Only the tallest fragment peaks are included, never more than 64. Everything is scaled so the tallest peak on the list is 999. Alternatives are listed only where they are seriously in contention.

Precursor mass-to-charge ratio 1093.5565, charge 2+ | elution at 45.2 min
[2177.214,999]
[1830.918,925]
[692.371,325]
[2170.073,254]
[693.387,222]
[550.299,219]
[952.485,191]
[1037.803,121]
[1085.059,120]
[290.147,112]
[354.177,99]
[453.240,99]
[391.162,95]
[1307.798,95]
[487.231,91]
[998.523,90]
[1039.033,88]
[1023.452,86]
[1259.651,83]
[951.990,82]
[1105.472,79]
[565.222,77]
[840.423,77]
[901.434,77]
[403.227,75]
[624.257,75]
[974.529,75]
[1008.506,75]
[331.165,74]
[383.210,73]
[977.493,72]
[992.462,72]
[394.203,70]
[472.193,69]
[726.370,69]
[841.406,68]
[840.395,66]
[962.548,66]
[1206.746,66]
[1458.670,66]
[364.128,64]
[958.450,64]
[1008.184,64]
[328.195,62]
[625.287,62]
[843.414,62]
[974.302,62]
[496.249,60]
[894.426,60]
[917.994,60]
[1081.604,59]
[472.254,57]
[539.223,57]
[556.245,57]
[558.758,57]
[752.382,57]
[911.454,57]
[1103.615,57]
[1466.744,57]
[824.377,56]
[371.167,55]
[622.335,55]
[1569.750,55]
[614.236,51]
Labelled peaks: 290.15 y2+ | 403.23 y3+ | 550.30 y4+ | 692.37 y6+ | 1830.92 y18+ | 1008.51 y21++ | 453.24 b6+ | 726.37 b9+ | 840.40 b10+ | 911.45 b11+ | 894.43 b11-NH3+ | 1085.06 parent-NH3++ | 371.17 internal NAAN | 841.41 b10+ iso1
Interpretation: LGGGAPAAMNAANEVAVAAFLDR (probable)
Modified residues: none | Molecular formula: C94H152N28O30S | Monoisotopic mass: 2185.0950 Da | Precursor mass error: +1.6 ppm | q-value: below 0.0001 | Measured neutral mass: 2185.098 Da

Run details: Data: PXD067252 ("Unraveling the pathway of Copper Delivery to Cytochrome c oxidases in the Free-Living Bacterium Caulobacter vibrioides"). The sample was taken from Caulobacter vibrioides NA1000. Recorded for this sample: strain: NA1000; material: whole cells. Digestion was done with trypsin. The measurements were made on timsTOF Pro.